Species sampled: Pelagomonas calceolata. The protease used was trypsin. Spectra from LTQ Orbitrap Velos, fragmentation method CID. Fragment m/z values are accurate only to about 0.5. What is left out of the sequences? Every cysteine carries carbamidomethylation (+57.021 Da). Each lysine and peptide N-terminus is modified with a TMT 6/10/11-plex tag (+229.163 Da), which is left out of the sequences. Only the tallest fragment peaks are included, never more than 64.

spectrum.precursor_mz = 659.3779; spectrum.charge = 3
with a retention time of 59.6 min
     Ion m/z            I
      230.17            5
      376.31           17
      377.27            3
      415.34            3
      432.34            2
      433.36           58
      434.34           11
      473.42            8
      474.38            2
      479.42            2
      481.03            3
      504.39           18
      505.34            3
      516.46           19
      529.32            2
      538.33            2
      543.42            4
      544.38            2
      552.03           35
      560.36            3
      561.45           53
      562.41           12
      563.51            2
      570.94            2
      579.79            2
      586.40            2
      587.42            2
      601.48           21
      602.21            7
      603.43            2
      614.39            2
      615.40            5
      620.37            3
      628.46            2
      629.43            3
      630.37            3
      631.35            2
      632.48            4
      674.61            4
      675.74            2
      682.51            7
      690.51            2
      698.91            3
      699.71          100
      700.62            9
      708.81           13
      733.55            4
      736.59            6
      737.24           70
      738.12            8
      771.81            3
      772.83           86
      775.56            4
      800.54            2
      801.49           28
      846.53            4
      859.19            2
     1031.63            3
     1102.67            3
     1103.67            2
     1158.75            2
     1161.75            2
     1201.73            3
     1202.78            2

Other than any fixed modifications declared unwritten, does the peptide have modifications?
Nope.

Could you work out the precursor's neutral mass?
Result 1975.112 Da; calc: (m/z − 1.00728) × 3.

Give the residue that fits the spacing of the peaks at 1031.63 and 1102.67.
It works out to 71.04, which fits alanine (A) (residue mass 71.04).

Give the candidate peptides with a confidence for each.
AGPAGVYDAAVTLGAGK, very high, 99%

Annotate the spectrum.
y1	376.31
y1 13C	377.27
y2-H2O	415.34
y2	433.36
y2 13C	434.34
y8++	473.42
b8++	481.03
y3	504.39
y3 13C	505.34
b9++	516.46
b10++	552.03
y4	561.45
y4 13C	562.41
b11++	601.48
y5	674.61
y5 13C	675.74
b6	682.51
b13-H2O++	699.71
b13++	708.81
b14++	737.24
b15++	772.83
y6	775.56
b9	1031.63
b10	1102.67
b10 13C	1103.67
b11	1201.73
b11 13C	1202.78